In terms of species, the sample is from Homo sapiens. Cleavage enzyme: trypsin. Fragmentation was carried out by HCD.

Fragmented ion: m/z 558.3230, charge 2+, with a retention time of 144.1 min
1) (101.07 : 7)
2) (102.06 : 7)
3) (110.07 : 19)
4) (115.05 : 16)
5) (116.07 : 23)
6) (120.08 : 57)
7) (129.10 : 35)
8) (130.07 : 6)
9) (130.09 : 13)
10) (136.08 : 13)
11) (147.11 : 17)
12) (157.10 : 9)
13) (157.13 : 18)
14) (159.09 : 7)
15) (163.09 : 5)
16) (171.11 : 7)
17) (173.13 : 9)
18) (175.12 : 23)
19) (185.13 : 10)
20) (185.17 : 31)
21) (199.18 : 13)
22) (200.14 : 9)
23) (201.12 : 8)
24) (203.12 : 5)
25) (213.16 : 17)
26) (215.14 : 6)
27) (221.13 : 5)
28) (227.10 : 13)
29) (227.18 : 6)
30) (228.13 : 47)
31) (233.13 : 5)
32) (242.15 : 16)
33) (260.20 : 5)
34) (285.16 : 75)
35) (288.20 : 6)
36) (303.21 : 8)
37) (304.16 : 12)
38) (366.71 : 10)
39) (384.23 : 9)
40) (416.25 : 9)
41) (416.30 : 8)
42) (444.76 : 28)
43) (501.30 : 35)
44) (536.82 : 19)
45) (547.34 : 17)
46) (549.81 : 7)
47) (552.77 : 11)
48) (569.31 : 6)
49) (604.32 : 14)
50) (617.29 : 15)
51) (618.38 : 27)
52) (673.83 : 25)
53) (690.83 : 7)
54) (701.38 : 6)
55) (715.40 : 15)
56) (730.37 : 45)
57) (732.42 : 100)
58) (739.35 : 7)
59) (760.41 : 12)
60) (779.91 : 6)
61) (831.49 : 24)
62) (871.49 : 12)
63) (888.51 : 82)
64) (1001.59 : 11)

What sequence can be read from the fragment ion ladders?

Neutral mass 1114.631 Da (precursor m/z 558.3230, 2+).

From a start of water plus a proton (19.018), the y ions read from the C-terminal end:
y1 147.11: +128.09 = K
y2 303.21: +156.10 = R
y3 416.30: +113.09 = L/I
y4 547.34: +131.04 = M
y5 618.38: +71.04 = A
y6 732.42: +114.04 = N
y7 831.49: +99.07 = V
y8 888.51: +57.02 = G
y9 1001.59: +113.08 = L/I
Last y ion to MH+: 114.05 = a gap consistent with N, or G + G

Beginning at a proton (1.007), read the b ions from the N-terminus:
b 115.05: +114.04 = a gap consistent with N, or G + G
b 228.13: +113.08 = L/I
b 285.16: +57.03 = G
b 384.23: +99.07 = V
b 569.31: +185.08 = a gap (could be A + N, or G + Q, in either order)

Combined: <gap 114.04>LGVNAMLRK. These steps give only the mass of each gap. L is written for L/I.

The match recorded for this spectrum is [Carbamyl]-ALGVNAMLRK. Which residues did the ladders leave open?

114.04 = [Carbamyl]-A (calculated 114.043)
Total: 1114.628 Da calculated, 1114.631 Da from the precursor.

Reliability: 99%
Fragment annotation:
mz,ion
732.42,y6
888.51,y8
285.16,b3
228.13,b2
501.30,y9++
129.10,y1-H2O
444.76,y8++
618.38,y5
831.49,y7
547.34,y4
147.11,y1
115.05,b1
715.40,y6-NH3
130.09,y1-NH3
871.49,y8-NH3
1001.59,y9
366.71,y6++
416.25,y7++
157.10,internal-GV
384.23,b4
200.14,a2
303.21,y2
416.30,y3
549.81,prec-NH3++
171.11,internal-LG
569.31,b6